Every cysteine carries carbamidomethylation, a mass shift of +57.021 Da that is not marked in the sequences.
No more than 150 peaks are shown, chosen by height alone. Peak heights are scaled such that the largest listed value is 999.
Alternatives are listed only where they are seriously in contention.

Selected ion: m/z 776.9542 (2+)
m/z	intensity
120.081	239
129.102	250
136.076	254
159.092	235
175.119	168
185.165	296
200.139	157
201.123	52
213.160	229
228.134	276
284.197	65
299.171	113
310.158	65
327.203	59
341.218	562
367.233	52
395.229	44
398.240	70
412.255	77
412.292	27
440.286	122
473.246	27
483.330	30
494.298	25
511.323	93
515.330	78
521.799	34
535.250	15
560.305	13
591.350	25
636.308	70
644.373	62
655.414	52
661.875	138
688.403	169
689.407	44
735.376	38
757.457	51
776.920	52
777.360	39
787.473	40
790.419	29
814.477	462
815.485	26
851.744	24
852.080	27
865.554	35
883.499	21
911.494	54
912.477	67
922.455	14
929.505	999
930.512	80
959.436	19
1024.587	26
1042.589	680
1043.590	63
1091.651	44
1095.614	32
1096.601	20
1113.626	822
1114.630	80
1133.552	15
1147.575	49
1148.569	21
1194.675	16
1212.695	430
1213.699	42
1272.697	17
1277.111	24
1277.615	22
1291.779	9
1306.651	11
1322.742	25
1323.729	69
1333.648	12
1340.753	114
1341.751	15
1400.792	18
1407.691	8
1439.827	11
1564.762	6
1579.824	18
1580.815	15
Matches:
1) IVQVALN(+0.98)GLENILR (0.99)
Modifications: deamidation on N7
Molecular formula: C69H121N19O21
Bond coverage: 11 of 13
Peak assignments:
ion	m/z
y1	175.119
a2	185.165
int. VQ-CO	200.139
b2	213.160
int. VQ	228.134
int. VAL	284.197
int. QVA	299.171
int. VQV	327.203
b3	341.218
int. VQVA	398.240
int. QVAL	412.255
a4	412.292
b4	440.286
a5	483.330
b5-NH3	494.298
b5	511.323
y4	515.330
y9²⁺	521.799
y5	644.373
y12-H2O²⁺	661.875
y6	757.457
y7	814.477
y7 iso1	815.485
y8-H2O	911.494
y8-NH3	912.477
y8	929.505
y8 iso1	930.512
y9-H2O	1024.587
y9	1042.589
y9 iso1	1043.590
y10-H2O	1095.614
y10-NH3	1096.601
y10	1113.626
y10 iso1	1114.630
y11-H2O	1194.675
y11	1212.695
y11 iso1	1213.699
y12-H2O	1322.742
y12-NH3	1323.729
y12	1340.753
y12 iso1	1341.751
y13	1439.827

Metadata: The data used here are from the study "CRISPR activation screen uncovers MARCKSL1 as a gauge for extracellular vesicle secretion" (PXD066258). Material from Homo sapiens was analysed. Digestion of the proteins employed trypsin. Frag. method: HCD.